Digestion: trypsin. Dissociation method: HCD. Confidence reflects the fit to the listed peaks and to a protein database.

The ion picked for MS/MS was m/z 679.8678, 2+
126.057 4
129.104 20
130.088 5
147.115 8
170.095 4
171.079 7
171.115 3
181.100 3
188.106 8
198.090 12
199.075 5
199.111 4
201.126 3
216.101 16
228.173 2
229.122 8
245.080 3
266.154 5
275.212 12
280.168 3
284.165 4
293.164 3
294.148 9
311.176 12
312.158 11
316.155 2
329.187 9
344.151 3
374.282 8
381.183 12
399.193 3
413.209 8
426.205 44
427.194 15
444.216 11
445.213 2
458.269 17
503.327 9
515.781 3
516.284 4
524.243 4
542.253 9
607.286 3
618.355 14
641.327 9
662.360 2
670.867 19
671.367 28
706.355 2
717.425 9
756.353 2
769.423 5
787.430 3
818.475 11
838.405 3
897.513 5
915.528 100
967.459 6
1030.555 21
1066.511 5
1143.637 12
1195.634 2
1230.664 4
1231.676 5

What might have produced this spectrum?
1) QSLDPTVDEVKK (prob. 0.99)

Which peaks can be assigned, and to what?
y1-18 = 129.10, y1-17 = 130.09, y1 = 147.12, internal-PT-28 = 171.12, internal-PT-18 = 181.10, a2 = 188.11, b2-18 = 198.09, b2-17 = 199.08, internal-PT = 199.11, internal-SL = 201.13, b2 = 216.10, internal-VK = 228.17, internal-LD = 229.12, internal-DE = 245.08, y2 = 275.21, b3-18 = 311.18, b3-17 = 312.16, internal-SLD = 316.16, b3 = 329.19, internal-VDE = 344.15, y3 = 374.28, internal-SLDP = 413.21, b4-18 = 426.21, b4 = 444.22, y8^2+ = 458.27, y4 = 503.33, y9^2+ = 515.78, y9^2+ isotope = 516.28, b5-17 = 524.24, internal-PTVDE = 542.25, y5 = 618.36, internal-PTVDEV = 641.33, prec-18^2+ = 670.87, prec-18^2+ isotope = 671.37, y6 = 717.43, y7 = 818.48, b8-18 = 838.41, y8-18 = 897.51, y8 = 915.53, b9-18 = 967.46, y9 = 1030.56, y10 = 1143.64

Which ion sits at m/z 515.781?
Peak m/z 515.781 -> y9^2+: the last 9 residues (DPTVDEVKK), charge 2+.

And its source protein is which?
Regulatory-associated protein of mTOR (RPTOR, Q8N122), residues 121 to 132.

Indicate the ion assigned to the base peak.
m/z 915.528 is identified as y8, representing the last 8 residues (PTVDEVKK), charge 1+.